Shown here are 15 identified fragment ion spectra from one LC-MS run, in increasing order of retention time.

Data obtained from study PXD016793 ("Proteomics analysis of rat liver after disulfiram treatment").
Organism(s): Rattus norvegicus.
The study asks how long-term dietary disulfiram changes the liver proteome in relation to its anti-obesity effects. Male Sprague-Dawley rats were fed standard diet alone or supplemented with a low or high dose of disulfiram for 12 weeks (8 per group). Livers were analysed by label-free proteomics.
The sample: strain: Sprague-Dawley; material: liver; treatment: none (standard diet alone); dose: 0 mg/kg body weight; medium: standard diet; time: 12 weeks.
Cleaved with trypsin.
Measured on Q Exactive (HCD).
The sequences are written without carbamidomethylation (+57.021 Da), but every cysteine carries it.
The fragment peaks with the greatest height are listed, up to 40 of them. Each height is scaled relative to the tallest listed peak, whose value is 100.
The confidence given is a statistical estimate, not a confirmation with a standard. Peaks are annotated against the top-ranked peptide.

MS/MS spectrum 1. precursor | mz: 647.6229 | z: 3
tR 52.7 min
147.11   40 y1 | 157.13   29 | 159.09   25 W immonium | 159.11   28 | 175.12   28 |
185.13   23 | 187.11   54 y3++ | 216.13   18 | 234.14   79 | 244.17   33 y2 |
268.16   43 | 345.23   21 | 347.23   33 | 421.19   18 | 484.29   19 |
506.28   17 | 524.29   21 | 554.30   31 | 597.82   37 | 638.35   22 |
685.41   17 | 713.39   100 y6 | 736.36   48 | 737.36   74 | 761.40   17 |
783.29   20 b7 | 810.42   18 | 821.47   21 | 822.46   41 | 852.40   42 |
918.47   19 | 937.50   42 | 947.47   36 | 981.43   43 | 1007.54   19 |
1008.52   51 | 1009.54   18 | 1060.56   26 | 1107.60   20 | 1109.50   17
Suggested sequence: TNHEADDWCVPSREPK, 90%
PTMs: only the fixed ones; Cleavages seen: 5 of 15; Protein's organism: Rattus norvegicus; Neutral mass: 1939.847 Da

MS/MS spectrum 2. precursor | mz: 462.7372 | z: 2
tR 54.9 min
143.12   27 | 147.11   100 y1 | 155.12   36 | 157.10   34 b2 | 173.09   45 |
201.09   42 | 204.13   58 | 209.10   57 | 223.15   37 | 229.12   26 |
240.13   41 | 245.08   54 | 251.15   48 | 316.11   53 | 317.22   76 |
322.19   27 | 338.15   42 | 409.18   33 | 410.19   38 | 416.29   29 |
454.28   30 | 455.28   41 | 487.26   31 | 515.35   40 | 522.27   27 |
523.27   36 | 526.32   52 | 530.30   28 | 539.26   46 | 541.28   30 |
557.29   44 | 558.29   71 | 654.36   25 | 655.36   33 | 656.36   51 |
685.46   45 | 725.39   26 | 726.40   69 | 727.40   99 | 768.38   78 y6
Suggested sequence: GVDYETLK, 90%
PTMs: none; Cleavages seen: 2 of 7; Protein's organism: Rattus norvegicus; Neutral mass: 923.460 Da

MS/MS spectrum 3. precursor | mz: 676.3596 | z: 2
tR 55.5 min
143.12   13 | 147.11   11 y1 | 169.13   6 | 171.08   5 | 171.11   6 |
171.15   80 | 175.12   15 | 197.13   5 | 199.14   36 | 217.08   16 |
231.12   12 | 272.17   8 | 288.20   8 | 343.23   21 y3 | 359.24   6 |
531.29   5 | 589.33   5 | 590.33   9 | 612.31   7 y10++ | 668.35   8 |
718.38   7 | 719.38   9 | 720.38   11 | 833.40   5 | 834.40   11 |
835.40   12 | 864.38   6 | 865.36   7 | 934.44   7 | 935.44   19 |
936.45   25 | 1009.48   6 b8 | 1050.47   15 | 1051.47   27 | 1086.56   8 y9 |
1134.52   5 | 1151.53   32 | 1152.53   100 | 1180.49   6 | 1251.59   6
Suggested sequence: KHNNWDLTPVK, 90%
PTMs: none; Cleavages seen: 4 of 10; Protein's organism: Rattus norvegicus; Neutral mass: 1350.705 Da
Probably co-isolated: VVTDTDETELAR/2 at m/z 674.83, with y1 175.12, b2 199.14, y3 359.24, y5 589.33, y6 718.38, y7 833.40, y8 934.44

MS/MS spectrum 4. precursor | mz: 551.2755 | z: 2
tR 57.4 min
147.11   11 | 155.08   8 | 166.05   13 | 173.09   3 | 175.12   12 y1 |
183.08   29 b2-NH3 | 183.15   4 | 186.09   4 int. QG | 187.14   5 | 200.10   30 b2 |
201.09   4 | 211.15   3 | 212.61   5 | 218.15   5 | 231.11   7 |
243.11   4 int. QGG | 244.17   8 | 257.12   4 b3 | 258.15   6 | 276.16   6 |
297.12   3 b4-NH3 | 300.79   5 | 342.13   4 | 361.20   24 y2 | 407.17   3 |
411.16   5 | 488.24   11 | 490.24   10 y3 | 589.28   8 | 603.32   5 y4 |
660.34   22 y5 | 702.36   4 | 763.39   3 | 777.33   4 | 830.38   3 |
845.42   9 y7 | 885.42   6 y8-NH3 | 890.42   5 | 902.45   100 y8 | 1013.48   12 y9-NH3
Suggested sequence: AQGGQGLEWR, 99%
PTMs: none; Cleavages seen: 7 of 9; Protein's organism: Rattus norvegicus; Neutral mass: 1100.536 Da

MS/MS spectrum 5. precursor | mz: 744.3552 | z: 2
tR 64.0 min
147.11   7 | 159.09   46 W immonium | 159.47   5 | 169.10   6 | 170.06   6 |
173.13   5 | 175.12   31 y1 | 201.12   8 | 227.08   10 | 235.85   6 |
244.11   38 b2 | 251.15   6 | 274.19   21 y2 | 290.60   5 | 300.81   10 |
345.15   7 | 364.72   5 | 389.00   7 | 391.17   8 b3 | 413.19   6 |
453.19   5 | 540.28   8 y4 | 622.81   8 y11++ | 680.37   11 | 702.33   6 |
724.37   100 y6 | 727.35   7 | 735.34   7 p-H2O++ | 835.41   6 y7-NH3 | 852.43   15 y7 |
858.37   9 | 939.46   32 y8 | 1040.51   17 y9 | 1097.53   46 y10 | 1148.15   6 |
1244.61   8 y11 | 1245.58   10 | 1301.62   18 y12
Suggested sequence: WGFGTSQPSHEVR, 99%
PTMs: none; Cleavages seen: 10 of 12; Neutral mass: 1486.696 Da

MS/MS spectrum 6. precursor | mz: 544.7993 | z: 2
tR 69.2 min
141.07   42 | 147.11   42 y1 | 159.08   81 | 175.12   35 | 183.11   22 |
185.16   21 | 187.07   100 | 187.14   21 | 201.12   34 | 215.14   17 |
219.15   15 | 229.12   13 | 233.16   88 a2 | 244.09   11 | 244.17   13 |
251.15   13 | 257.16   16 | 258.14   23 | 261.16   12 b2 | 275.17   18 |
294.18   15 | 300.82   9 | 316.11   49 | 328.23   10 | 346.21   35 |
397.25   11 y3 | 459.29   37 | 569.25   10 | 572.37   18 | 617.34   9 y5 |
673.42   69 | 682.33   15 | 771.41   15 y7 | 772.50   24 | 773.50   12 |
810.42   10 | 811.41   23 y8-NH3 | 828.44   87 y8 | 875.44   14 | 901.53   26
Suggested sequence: FIGPGGYHLK, 99%
PTMs: none; Cleavages seen: 5 of 9; Protein's organism: Rattus norvegicus; Neutral mass: 1087.584 Da

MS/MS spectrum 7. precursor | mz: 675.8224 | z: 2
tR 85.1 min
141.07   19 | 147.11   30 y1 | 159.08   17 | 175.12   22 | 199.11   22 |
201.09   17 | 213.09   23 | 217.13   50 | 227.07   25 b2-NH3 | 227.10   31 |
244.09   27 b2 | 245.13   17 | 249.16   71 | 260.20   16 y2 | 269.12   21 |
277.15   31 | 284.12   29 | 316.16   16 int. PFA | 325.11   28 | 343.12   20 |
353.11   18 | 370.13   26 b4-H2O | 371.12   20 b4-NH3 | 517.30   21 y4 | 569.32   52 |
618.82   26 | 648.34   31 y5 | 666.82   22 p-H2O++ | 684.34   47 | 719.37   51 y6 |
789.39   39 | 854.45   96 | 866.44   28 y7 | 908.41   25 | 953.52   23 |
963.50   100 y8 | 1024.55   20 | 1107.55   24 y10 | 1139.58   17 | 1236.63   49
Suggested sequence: QDGSPFAMEQIK, 99%
PTMs: none; Cleavages seen: 8 of 11; Protein's organism: Rattus norvegicus; Neutral mass: 1349.630 Da
Probably co-isolated: YLGTQPEPDAVGLDSGHIR/3 at m/z 675.67, with y1 175.12, b2 277.15, y5 569.32, y6 684.34, y8 854.45, y9 953.52, y10 1024.55, y11 1139.58, y12 1236.63

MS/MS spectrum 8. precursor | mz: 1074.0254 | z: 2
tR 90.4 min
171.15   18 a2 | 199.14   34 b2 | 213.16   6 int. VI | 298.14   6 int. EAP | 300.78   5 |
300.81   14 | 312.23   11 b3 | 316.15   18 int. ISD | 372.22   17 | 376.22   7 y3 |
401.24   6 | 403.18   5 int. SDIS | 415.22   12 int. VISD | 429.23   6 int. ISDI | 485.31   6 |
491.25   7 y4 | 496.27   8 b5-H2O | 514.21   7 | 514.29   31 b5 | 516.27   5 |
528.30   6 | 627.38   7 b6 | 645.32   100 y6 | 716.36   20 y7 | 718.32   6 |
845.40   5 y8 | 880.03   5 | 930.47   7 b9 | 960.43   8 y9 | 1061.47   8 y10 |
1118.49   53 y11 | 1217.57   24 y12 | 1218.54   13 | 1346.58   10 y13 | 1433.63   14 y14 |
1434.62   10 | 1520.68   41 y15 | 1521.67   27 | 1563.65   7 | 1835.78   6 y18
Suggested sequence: VVISDISSEVGTDEAPGDTQK, 99%
PTMs: none; Cleavages seen: 15 of 20; Protein's organism: Rattus norvegicus; Neutral mass: 2146.036 Da

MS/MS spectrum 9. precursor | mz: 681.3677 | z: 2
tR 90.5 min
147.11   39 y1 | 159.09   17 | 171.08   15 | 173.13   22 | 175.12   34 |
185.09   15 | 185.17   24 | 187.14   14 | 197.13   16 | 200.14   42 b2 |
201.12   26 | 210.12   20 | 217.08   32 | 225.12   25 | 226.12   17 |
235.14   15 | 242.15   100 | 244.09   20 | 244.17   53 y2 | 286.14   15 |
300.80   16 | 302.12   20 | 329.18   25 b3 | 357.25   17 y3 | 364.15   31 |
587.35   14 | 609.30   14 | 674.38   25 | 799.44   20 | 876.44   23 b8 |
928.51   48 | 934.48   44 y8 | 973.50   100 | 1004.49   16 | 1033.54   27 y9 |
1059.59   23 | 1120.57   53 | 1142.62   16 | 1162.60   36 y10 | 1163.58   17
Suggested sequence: AKEVSFDVELPK, 99%
PTMs: none; Cleavages seen: 7 of 11; Protein's organism: Rattus norvegicus; Neutral mass: 1360.721 Da

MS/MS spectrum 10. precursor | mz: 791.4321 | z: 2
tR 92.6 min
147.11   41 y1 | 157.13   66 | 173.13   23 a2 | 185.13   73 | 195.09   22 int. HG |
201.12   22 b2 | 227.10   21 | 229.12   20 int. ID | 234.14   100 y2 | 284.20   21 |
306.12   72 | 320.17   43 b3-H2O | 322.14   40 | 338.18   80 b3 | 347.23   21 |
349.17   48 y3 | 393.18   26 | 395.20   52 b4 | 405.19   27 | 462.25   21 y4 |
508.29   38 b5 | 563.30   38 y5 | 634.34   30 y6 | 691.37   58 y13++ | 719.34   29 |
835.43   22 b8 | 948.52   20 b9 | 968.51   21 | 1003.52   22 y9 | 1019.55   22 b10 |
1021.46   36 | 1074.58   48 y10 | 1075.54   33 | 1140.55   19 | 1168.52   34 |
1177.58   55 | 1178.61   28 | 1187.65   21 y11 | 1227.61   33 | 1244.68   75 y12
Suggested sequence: SLHGLAQQLATIDSK, 99%
PTMs: none; Cleavages seen: 12 of 14; Protein's organism: Rattus norvegicus; Neutral mass: 1580.850 Da
Probably co-isolated: ALVEFTNSPDCLSK/2 at m/z 790.89, with b2 185.13, b3 284.20, y3 347.23, y6 719.34, y9 1021.46, y10 1168.52

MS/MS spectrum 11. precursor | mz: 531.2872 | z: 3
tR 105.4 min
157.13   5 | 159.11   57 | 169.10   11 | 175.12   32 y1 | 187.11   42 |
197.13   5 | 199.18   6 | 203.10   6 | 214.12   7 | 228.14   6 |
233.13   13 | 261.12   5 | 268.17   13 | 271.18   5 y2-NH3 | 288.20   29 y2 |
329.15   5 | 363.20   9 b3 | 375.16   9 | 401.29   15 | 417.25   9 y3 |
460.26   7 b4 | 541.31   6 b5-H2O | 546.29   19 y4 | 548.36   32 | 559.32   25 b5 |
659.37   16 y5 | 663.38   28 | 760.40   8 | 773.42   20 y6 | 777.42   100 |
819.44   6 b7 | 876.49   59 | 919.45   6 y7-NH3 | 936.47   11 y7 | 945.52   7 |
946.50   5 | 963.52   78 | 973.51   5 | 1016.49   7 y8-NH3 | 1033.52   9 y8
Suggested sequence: KSFPVPYNLEELR, 99%
PTMs: none; Cleavages seen: 10 of 12; Neutral mass: 1590.840 Da
Probably co-isolated: VSVNDFIIR/2 at m/z 531.80, with b2 187.11, y3 401.29, y4 548.36, y5 663.38, y6 777.42, y7 876.49, y8 963.52

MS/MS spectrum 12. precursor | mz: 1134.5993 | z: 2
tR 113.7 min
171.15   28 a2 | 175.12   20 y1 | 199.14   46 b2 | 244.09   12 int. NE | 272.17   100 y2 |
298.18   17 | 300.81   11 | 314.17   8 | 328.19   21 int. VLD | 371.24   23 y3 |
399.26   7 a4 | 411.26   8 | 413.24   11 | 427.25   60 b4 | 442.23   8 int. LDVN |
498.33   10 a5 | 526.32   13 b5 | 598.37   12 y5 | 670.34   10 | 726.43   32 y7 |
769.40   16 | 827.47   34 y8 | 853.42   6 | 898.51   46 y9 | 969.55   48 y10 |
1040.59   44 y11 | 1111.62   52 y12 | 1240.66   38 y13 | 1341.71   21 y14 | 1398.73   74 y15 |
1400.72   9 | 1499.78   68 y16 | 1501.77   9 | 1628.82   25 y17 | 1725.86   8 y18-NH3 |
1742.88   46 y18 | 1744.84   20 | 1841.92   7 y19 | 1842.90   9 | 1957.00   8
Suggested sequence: VVLDVNETGTEAAAATGANLVPR, 99%
PTMs: none; Cleavages seen: 18 of 22; Protein's organism: Rattus norvegicus; Neutral mass: 2267.184 Da

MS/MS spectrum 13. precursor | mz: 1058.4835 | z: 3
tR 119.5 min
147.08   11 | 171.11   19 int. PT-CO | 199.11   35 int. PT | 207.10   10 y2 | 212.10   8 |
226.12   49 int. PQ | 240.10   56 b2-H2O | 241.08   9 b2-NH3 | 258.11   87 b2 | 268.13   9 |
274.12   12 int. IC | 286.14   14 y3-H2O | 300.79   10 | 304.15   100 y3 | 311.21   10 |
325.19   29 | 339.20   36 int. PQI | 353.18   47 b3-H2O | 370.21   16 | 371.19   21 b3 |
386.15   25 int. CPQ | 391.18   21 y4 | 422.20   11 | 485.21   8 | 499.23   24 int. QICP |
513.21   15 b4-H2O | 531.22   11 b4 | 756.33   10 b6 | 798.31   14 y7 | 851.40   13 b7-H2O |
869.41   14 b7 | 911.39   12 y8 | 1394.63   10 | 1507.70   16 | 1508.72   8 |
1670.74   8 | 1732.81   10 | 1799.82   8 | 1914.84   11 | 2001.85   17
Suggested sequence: EQICPQIPVDEHDMKVDEVLYEDSPTS, 90%
PTMs: only the fixed ones; Cleavages seen: 10 of 26; Protein's organism: Rattus norvegicus; Neutral mass: 3172.429 Da

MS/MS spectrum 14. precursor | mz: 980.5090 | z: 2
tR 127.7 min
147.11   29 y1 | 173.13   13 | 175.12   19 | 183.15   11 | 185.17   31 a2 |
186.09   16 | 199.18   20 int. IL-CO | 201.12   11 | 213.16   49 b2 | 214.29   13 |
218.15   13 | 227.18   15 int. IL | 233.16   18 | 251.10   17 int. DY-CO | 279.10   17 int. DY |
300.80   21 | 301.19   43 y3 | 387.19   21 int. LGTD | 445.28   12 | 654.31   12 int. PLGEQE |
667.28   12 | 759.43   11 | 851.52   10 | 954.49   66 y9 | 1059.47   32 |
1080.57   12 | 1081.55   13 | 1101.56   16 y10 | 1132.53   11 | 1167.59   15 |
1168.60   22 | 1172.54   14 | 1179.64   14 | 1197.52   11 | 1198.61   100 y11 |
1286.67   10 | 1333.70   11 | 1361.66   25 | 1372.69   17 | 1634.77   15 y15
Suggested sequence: VILGTDYPFPLGEQEPGK, 90%
PTMs: none; Cleavages seen: 7 of 17; Neutral mass: 1959.003 Da

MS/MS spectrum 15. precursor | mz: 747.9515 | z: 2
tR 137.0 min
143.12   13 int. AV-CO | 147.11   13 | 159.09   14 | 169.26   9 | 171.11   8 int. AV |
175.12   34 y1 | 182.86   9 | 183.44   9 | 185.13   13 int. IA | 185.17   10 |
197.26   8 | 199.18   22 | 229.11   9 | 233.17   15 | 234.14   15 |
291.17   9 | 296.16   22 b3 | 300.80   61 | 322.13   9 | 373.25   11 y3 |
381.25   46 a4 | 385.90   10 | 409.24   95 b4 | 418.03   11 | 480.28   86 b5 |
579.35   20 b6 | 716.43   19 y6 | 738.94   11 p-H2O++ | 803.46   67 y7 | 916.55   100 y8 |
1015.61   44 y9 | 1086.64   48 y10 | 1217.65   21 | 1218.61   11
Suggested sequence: [Gln->pyro-Glu]-QIALAVLSTELVVR, 99%
PTMs: cyclisation to pyroglutamate on the N-terminus; Cleavages seen: 8 of 13; Protein's organism: Rattus norvegicus; Neutral mass: 1493.888 Da